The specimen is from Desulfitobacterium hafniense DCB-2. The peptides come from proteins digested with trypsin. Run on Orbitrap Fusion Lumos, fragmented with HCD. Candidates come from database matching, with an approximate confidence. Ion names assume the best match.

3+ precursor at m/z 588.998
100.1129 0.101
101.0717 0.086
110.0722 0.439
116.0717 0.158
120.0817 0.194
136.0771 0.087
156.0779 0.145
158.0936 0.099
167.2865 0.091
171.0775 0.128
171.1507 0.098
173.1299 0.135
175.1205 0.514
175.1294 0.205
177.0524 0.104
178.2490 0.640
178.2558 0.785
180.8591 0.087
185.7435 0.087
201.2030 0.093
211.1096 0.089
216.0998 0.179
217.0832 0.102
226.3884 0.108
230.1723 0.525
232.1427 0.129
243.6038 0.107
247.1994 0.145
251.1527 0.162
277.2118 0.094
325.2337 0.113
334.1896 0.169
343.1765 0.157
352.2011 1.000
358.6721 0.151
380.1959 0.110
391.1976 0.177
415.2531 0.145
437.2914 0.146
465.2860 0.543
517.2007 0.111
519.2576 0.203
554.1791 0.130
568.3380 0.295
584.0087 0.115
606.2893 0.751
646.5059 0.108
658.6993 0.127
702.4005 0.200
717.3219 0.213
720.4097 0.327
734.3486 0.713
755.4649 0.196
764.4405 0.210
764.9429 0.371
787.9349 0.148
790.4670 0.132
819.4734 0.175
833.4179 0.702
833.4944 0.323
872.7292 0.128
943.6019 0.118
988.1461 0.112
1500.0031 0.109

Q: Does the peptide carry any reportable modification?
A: None to report.

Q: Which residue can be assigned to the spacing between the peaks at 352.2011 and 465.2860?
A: Gap: 113.0849 | Match: leucine or isoleucine (L/I) | Residue mass: 113.0841

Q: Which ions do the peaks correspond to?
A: y1 +R = 175.1205 | y3 +SE = 391.1976 | y4 +Q = 519.2576 | y5 +S = 606.2893 | y6 +Q = 734.3486 | y7 +V = 833.4179 | b3 +ITH = 352.2011 | b4 +L = 465.2860 | b7 +PTG = 720.4097 | b8 +I = 833.4944 | y1-NH3 = 158.0936 | y6-NH3 = 717.3219 | y6-H2O++ = 358.6721 | b3-H2O = 334.1896 | b7-H2O = 702.4005 | a4 = 437.2914 | QS internal = 216.0998 | SE internal = 217.0832 | HL internal = 251.1527 | imm(Q) = 101.0717 | imm(H) = 110.0722

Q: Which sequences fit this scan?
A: ITHLPTGIVVQSQSER
ID confidence: almost certain
Alternatives: none

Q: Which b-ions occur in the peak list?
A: b3, b4, b7 and b8.

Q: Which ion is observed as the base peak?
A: The ion b3 gives the peak at m/z 352.2011; it corresponds to the first 3 residues (ITH), charge 1+.